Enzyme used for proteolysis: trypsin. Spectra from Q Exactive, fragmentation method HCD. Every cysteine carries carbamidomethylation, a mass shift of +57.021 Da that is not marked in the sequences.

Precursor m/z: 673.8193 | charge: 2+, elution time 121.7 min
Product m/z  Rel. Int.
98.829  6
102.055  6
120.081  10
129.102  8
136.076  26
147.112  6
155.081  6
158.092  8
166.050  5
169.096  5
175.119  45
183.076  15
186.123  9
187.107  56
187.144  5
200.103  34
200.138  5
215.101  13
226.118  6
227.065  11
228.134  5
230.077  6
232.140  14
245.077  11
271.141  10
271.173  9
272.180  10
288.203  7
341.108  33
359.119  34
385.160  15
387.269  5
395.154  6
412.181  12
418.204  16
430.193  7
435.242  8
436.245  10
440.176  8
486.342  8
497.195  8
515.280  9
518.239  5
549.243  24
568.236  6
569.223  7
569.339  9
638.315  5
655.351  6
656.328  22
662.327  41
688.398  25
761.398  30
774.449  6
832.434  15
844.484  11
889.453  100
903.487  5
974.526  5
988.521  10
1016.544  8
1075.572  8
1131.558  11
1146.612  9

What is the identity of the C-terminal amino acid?
That is arginine (R).

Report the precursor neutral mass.
It comes to 1345.624 Da, via (m/z − 1.00728) × 2.

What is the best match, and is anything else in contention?
EDNVGAVLMGEGR
Confidence: very strong, 99%

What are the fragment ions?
{"175.12": "y1+", "232.14": "y2+", "418.20": "y4+", "549.24": "y5+", "662.33": "y6+", "761.40": "y7+", "832.43": "y8+", "889.45": "y9+", "988.52": "y10+", "245.08": "b2+", "359.12": "b3+", "158.09": "y1-NH3+", "227.07": "b2-H2O+", "341.11": "b3-H2O+", "440.18": "b4-H2O+", "497.20": "b5-H2O+", "568.24": "b6-H2O+", "569.22": "b6-NH3+", "102.06": "a1+", "228.13": "internal-VGA", "230.08": "internal-DN", "271.14": "internal-NVG"}

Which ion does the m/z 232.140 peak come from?
What appears at m/z 232.140 is y2+, namely the last 2 residues (GR), charge 1+.